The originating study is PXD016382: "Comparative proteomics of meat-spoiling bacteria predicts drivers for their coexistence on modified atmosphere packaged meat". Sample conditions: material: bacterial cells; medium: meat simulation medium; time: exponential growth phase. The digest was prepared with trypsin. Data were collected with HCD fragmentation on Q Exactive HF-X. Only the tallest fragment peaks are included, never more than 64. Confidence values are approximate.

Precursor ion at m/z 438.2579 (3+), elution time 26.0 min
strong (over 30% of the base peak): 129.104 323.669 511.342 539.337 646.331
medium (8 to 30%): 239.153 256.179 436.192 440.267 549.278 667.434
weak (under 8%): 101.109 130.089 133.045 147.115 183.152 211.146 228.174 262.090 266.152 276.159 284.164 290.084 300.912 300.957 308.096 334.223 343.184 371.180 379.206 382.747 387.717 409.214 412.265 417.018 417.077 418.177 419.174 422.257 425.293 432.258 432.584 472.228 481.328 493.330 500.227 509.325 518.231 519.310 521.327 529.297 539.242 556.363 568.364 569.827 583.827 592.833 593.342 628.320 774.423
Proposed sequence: VRPSVKPIC(cam)EK (confidence 99%)
Mods: carbamidomethylation on C9
Monoisotopic mass: 1311.7333 Da
Precursor error: +14.1 ppm
Explained intensity: 91%
Bond coverage: 8 of 10
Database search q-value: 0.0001
Residues whose order the peaks leave open: V1-R2, P3-S4
Identified fragments:
101.109,imm(K)
129.104,y1-H2O
130.089,y1-NH3
133.045,imm(C(cam))
147.115,y1
183.152,internal PI-CO
211.146,internal PI
228.174,internal VK
239.153,b2-NH3
256.179,b2
262.090,internal C(cam)E-CO
266.152,internal PSV-H2O
276.159,y2
284.164,internal PSV
290.084,internal C(cam)E
323.669,y5^2
334.223,b6^2
371.180,internal PIC(cam)
379.206,y6-NH3^2
382.747,b7^2
387.717,y6^2
418.177,y3-H2O
422.257,b4-H2O
432.258,prec-H2O^3
432.584,prec-NH3^3
436.192,y3
440.267,b4
500.227,internal PIC(cam)E
511.342,a5
519.310,b9^2
521.327,b5-H2O
529.297,y9^2
539.337,b5
549.278,y4
583.827,b10^2
628.320,y5-H2O
646.331,y5
667.434,b6
774.423,y6